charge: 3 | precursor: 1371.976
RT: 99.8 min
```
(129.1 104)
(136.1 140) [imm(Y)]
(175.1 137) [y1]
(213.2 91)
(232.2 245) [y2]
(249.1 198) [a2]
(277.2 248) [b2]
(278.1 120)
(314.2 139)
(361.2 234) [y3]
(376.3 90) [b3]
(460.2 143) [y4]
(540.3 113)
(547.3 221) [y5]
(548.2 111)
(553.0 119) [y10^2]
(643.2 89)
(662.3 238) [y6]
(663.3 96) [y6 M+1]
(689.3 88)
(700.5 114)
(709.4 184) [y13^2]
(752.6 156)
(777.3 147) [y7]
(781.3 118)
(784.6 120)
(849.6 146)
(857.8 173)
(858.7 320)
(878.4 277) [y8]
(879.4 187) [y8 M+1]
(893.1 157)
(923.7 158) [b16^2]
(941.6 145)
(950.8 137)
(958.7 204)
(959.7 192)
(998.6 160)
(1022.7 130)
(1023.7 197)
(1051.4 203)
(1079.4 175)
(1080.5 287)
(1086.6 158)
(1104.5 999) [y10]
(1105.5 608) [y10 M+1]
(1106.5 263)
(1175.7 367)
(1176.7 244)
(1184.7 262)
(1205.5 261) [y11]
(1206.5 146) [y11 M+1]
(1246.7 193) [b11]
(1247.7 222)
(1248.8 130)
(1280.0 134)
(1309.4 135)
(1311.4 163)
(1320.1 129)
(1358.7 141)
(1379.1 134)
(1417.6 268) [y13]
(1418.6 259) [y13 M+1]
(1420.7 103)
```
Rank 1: YIVSQLGLTRDPLEEMAQLSSYDSPDTPETDDSVEGR (prob. 0.99)
Mods: none
Calculated monoisotopic mass: 4112.9008 Da
Backbone bonds with an ion: 15 of 36
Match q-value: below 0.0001
From protein: Microtubule-associated serine/threonine-protein kinase 2 (Mast2, Q60592)
Protein's organism: Mus musculus
Measured neutral mass: 4112.906 Da

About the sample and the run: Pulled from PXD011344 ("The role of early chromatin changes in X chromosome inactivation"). Organism of origin: Mus musculus. Proteins were subjected to digestion with trypsin. Instrument and fragmentation method: Orbitrap Fusion, HCD. Fragments were measured at unit resolution, so match them within 0.5 m/z.